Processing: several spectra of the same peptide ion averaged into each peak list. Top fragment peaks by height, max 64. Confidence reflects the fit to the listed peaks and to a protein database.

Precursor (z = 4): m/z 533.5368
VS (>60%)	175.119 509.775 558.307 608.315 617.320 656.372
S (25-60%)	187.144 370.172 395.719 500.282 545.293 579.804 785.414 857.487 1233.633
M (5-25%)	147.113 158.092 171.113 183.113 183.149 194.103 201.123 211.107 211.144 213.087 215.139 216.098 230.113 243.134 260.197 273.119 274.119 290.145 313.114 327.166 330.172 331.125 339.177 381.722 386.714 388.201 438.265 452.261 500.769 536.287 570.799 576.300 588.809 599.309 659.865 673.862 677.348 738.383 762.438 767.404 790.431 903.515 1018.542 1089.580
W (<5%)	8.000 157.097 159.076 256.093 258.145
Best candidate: ANRPHTLIDASGLEVGLPDR
Reliability: near certain
Other candidates: none close
Modified residues: none; Elemental formula: C91H151N29O30; Calculated mass: 2130.1182 Da; Matched intensity: 79%; Protein match: 2,3-bisphosphoglycerate-independent phosphoglycerate mutase (gpmI, P37689); Protein positions: 40-59
Ion assignments:
157.097,int VG
158.092,a2
159.076,int AS
171.113,int GL
175.119,y1
183.149,int LP-CO
187.144,int TL-CO
194.103,y3++
211.144,int LP
213.087,int PD
215.139,int TL
216.098,int ASG
243.134,int LE
258.145,int SGL
273.119,y2-NH3
290.145,y2
330.172,b6-H2O++
331.125,int DASG
339.177,b6++
370.172,y3-NH3
386.714,b7-H2O++
395.719,b7++
452.261,b8++
500.282,y4
500.769,b9-H2O++
509.775,b9++
536.287,b10-H2O++
545.293,b10++
576.300,b5
579.804,b11-H2O++
588.809,b11++
608.315,b12-H2O++
617.320,b12++
656.372,y6
673.862,b13++
677.348,b6
738.383,b14++
762.438,a7
767.404,y7-H2O
785.414,y7
790.431,b7
903.515,b8
1018.542,b9
1089.580,b10
1233.633,b12

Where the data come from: The specimen is from Escherichia coli. Fragmented by HCD.